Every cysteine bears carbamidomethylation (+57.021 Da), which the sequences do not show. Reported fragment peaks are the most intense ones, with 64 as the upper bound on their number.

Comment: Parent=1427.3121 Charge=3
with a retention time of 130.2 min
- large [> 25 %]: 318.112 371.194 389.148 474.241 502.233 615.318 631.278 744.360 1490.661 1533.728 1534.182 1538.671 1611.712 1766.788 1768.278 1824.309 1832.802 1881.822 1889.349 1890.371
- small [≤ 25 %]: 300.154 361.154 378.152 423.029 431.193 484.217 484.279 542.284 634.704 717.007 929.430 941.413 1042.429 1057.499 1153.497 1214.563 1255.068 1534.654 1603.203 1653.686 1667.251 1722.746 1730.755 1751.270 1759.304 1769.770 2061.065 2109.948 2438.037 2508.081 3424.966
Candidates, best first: {"MADAILEGQQGVSNEEVAAEQNIDLDEKEKSEETEATEE at M+1": "90%"}
Mods: none
Theoretical neutral mass: 4277.9129 Da
Intensity explained: 65%
Bond coverage: 13 of 38
Observed mass: 4278.914 Da (M+1 peak)
Stretches of unproven order: M1-D3, G8-Q9, G11-V17, A18-I23, E27-A36, T37-E39
Annotation: 300.15 (internal DAI), 318.11 (b_3), 361.15 (a_4), 371.19 (internal ADAI), 378.15 (y_3), 389.15 (b_4), 474.24 (a_5), 484.22 (b_5-H2O), 502.23 (b_5), 615.32 (b_6), 744.36 (b_7), 929.43 (b_9), 941.41 (y_16^2), 1057.50 (b_10), 1538.67 (y_13), 1603.20 (y_29-NH3^2), 1611.71 (y_29^2), 1653.69 (y_14), 1667.25 (y_30-NH3^2), 1730.76 (y_31-H2O^2), 1759.30 (y_32-H2O^2), 1766.79 (y_15), 1768.28 (y_32^2), 1824.31 (y_33-NH3^2), 1832.80 (y_33^2), 1881.82 (y_16), 1889.35 (y_34^2), 2508.08 (y_22)

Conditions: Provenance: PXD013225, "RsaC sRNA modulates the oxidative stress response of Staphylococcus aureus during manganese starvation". The sample was taken from Staphylococcus aureus. Experimental condition: material: cytoplasmic proteins; method: label-free nanoLC-MS/MS. Digestion protease: trypsin.